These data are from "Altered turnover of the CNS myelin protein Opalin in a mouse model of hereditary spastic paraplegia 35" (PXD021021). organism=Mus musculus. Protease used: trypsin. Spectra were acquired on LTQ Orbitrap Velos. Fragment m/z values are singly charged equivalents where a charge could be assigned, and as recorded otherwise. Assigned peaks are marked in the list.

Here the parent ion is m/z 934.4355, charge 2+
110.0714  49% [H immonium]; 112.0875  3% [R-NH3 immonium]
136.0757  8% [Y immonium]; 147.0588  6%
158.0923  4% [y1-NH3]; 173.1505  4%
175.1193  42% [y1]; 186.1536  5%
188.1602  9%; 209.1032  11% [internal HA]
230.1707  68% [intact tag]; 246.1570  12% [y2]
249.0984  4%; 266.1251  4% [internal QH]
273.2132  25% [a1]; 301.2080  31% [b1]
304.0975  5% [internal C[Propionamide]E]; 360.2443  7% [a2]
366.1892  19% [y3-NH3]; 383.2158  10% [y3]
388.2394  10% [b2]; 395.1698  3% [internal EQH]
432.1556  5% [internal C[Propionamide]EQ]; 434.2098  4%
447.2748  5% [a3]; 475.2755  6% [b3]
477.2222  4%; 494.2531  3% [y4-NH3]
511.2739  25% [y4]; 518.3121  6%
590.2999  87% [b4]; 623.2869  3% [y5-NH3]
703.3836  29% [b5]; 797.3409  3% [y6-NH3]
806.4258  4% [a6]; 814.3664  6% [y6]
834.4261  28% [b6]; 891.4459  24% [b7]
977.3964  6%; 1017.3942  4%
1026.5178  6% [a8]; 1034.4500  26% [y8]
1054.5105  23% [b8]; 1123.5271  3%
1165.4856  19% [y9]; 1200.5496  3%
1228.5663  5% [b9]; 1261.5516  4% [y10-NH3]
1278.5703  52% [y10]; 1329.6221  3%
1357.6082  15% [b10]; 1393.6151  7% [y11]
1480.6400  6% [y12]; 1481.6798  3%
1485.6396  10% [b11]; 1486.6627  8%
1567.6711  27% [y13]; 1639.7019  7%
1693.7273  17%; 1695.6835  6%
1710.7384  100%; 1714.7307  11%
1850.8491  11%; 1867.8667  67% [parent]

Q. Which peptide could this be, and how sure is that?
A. [TMT6plex]-ASSDLMGYC[Propionamide]EQHAR
Confidence: 99%
Other candidates: none

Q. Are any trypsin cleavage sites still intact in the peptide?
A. No missed cleavages.